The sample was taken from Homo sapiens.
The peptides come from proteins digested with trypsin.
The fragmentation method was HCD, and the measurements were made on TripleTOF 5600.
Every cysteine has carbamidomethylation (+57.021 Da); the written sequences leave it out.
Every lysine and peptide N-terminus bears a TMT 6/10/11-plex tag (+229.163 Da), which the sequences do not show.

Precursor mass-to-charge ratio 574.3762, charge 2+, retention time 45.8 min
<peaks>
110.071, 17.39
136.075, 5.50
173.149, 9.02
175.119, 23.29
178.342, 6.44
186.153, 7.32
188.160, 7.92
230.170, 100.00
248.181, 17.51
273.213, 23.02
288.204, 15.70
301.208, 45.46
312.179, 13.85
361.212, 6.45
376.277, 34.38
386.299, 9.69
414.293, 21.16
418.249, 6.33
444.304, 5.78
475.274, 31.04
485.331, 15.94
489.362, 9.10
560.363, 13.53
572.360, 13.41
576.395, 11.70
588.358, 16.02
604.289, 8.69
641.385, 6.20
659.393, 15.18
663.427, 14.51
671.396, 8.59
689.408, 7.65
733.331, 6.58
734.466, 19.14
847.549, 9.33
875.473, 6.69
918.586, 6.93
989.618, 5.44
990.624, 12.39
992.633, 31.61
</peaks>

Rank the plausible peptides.
AIASSLK (99%)

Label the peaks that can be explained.
tag ion 230.170, a(1) 273.213, b(1) 301.208, y(1) 376.277, a(2) 386.299, b(2) 414.293, b(3) 485.331, y(2) 489.362, b(4) 572.360, y(3) 576.395, b(5)-H2O 641.385, b(5) 659.393, y(4) 663.427, y(5) 734.466, y(6) 847.549
Probably co-isolated: STGLTEGLEYEHR/3 at m/z 574.30, with y(1) 175.119, y(2) 312.179, b(2) 418.249, b(3) 475.274, b(4) 588.358, y(4) 604.289, b(5) 689.408, y(5) 733.331, b(7) 875.473